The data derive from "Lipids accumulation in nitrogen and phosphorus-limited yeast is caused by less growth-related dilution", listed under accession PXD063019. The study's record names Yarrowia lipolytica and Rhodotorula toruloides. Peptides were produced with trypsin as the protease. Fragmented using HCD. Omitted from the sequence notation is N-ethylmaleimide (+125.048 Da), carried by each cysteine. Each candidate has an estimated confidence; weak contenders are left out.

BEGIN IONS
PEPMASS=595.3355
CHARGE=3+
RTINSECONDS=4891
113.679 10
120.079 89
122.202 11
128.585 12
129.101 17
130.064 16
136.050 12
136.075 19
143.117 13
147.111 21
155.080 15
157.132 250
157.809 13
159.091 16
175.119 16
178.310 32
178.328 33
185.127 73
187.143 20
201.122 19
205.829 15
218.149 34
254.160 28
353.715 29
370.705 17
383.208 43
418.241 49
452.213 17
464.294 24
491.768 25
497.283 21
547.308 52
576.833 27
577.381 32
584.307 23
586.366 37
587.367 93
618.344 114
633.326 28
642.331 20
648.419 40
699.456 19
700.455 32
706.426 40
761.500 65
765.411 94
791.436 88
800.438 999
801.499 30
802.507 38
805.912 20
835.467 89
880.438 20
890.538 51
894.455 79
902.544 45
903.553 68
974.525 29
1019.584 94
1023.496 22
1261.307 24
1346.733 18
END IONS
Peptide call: ALPRPLLEEFAETVAK - secure, 99%
Formula: C82H134N20O24
Calculated monoisotopic mass: 1782.9880 Da
Error: -1.9 ppm
Share of listed intensity explained: 69%
Bond coverage: 9 of 15
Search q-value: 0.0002
Neutral mass: 1782.985 Da
Peptide ends: one end was not made by the enzyme
Order not fixed by the main ion series: A1-L2, P3-L6, E12-V14
Labelled peaks:
ion	m/z
imm(F)	120.079
y1-H2O+	129.101
y1+	147.111
a2+	157.132
b2+	185.127
y2-NH3+	201.122
y2+	218.149
internal PR	254.160
y7++	383.208
internal LPRP	464.294
y5+	547.308
internal PRPLL	577.381
y6+	618.344
b6+	648.419
internal PRPLLE	706.426
b7+	761.500
y7+	765.411
y14-H2O++	791.436
y14++	800.438
b8+	890.538
y8+	894.455
b9+	1019.584
y9+	1023.496